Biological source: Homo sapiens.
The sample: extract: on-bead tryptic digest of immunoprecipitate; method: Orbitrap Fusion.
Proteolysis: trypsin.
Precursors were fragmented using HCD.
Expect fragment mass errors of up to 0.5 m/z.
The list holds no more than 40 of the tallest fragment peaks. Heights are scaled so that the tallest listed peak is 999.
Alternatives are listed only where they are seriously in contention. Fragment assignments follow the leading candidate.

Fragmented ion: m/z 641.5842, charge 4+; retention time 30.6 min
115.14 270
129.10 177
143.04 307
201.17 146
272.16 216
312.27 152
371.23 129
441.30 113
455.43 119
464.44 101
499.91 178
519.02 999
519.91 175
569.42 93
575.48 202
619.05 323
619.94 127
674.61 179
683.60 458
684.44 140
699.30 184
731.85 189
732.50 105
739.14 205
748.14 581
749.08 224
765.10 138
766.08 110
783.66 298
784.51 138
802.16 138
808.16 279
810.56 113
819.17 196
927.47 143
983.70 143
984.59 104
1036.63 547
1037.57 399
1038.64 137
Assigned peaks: {"y2 +HR": 312.27, "y3 +E": 441.30, "y4 +K": 569.42, "y6 +IQ": 810.56, "y8 +PE": 1036.63, "y8²⁺": 519.02, "y9²⁺ +L": 575.48, "y10²⁺ +S": 619.05, "y11²⁺ +E": 683.60, "y12²⁺ +E": 748.14, "y13²⁺ +A": 783.66, "y14²⁺ +A": 819.17, "y17²⁺ +NTN": 983.70, "y19³⁺ +VK": 731.85, "y21³⁺ +EV": 808.16, "b2 +AA": 143.04, "b3 +E": 272.16, "b4 +V": 371.23, "b9": 927.47, "b9²⁺": 464.44, "b10²⁺ +A": 499.91, "y11-H2O²⁺": 674.61, "y12-H2O²⁺": 739.14, "a2": 115.14, "y8 iso1": 1037.57}
Proposed peptides: {"AAEVVKNTNAAEESLPEIQKEHR": "high, 99%"}
Chemical formula: C108H179N33O39
Error: +1.5 ppm
Bonds covered: 15 of 22
Protein: Structural maintenance of chromosomes protein 4 (SMC4, Q9NTJ3)
Organism: Homo sapiens
Measured neutral mass: 2562.308 Da
Order taken from the database: V5-K6, N7-N9, P16-E17, I18-Q19, H22-R23